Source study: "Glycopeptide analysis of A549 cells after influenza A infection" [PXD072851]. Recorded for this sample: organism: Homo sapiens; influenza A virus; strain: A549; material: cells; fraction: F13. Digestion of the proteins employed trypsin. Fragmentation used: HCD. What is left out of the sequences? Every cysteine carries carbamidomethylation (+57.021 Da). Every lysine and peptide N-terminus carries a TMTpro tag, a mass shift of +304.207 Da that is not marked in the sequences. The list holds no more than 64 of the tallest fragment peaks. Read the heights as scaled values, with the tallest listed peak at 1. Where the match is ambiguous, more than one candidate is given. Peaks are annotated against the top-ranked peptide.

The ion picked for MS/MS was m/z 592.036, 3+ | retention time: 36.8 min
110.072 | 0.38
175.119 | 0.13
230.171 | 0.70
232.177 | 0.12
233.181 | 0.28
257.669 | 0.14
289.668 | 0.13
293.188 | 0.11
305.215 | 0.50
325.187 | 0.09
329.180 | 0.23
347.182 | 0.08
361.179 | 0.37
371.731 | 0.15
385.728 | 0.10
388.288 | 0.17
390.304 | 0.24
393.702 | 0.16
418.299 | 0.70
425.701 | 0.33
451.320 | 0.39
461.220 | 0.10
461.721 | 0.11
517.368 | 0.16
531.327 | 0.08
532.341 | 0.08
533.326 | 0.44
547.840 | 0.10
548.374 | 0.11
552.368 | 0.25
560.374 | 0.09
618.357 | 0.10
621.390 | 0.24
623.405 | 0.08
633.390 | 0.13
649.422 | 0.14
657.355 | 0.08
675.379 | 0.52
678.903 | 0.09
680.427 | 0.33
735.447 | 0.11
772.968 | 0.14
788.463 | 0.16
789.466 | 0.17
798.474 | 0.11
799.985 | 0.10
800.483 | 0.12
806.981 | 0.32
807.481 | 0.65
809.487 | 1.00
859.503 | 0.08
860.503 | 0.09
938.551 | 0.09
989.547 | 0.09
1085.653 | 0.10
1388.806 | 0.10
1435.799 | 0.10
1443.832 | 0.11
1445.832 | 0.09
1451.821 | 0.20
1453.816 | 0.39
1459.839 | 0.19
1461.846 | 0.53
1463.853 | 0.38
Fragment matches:
* 451.320 = y1
* 552.368 = y2
* 623.405 = y3
* 680.427 = y4
* 621.390 = y6^2
* 678.903 = y7^2
* 418.299 = b1
* 533.326 = b2
* 547.840 = b4^2
* 390.304 = a1
* 305.215 = intact tag
Best candidate: LDKEGATK
Conf.: 99%
Alternative assignments: none
Chemical formula: C60[13C]21H139N13[15N]6O23; Calculated mass: 1773.0818 Da; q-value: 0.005; Protein: Inositol 1,4,5-trisphosphate-gated calcium channel ITPR3 (ITPR3, Q14573)